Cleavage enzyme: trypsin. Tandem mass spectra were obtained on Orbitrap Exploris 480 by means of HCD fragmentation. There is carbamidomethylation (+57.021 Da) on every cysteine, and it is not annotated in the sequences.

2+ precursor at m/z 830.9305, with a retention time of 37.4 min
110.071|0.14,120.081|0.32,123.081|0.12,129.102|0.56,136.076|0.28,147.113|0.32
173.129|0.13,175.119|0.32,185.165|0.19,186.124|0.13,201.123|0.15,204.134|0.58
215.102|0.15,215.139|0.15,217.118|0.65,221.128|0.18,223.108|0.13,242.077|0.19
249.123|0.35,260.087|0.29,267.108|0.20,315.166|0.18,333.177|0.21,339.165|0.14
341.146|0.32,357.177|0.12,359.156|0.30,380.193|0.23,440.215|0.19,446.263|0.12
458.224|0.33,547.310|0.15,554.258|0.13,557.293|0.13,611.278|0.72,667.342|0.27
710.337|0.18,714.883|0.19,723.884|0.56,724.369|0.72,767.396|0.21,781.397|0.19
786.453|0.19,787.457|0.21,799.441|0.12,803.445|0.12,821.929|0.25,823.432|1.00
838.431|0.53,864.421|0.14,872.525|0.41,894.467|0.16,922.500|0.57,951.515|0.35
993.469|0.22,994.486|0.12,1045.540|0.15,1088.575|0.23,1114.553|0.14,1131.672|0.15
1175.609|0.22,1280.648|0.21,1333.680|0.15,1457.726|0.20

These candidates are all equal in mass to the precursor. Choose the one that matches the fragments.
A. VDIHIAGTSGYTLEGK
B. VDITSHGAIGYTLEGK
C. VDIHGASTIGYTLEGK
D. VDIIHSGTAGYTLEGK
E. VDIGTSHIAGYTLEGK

Which one? E, VDIGTSHIAGYTLEGK.

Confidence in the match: 0.99
Matched peaks:
- 110.071: immonium H
- 129.102: y_1-H2O
- 136.076: immonium Y
- 147.113: y_1
- 186.124: y_2-H2O
- 204.134: y_2
- 215.102: b_2
- 215.139: int(TL)
- 315.166: y_3-H2O
- 333.177: y_3
- 446.263: y_4
- 547.310: y_5
- 667.342: y_13++
- 714.883: y_14-H2O++
- 723.884: y_14++
- 767.396: y_7
- 781.397: y_15++
- 821.929: prec-H2O++
- 823.432: b_8
- 838.431: y_8
- 894.467: b_9
- 951.515: y_9
- 1088.575: y_10
- 1114.553: b_11
- 1175.609: y_11
- 1333.680: y_13
- 1457.726: b_14